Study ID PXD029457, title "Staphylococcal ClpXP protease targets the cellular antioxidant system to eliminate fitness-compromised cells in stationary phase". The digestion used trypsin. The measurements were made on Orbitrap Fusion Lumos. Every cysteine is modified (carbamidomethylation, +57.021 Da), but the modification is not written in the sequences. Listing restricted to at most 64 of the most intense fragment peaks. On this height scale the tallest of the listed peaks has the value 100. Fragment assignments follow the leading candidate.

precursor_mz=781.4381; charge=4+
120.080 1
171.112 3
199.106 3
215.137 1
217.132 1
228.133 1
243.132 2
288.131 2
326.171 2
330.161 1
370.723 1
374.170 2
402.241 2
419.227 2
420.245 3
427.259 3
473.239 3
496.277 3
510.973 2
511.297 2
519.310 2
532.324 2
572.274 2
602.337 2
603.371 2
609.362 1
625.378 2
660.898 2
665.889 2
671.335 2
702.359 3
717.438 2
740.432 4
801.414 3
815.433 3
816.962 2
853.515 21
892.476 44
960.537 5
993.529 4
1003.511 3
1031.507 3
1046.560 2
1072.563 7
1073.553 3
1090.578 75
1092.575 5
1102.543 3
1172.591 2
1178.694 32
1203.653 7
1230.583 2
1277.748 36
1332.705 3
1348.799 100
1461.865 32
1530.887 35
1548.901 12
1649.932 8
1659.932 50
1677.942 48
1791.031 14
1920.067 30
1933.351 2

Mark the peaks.
420.25  y4
519.31  y5 +V
892.48  y8 +PFE
993.53  y9 +T
1090.58  y10 +P
1203.65  y11 +I
602.34  y11++
1332.71  y12 +E
603.37  b5
740.43  b6 +H
370.72  b6++
853.52  b7 +L
427.26  b7++
532.32  b9++ +PI
1277.75  b11 +DV
1461.87  b13 +AI
1548.90  b14 +S
1677.94  b15 +E
1791.03  b16 +I
1920.07  b17 +E
960.54  b17++
1072.56  y10-H2O
1073.55  y10-NH3
665.89  b12-H2O++
1530.89  b14-H2O
1659.93  b15-H2O
171.11  internal-VA
199.11  internal-PT
215.14  internal-EI-CO
243.13  internal-EI
326.17  internal-PID
374.17  internal-PFE
473.24  internal-PFEV
496.28  internal-PIDVA
572.27  internal-PTPFE
609.36  internal-PIDVAI
671.34  internal-PTPFEV
120.08  immonium F

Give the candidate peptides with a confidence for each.
RPVHLHLPIDVAISEIEIPTPFEVTATK [99%]
Likely co-fragmented peptide: GTFIIDPDGVVQASEINADGIGR (3+, m/z 782.07): b4 419.23, y8 815.43, y10 1031.51, y11 1102.54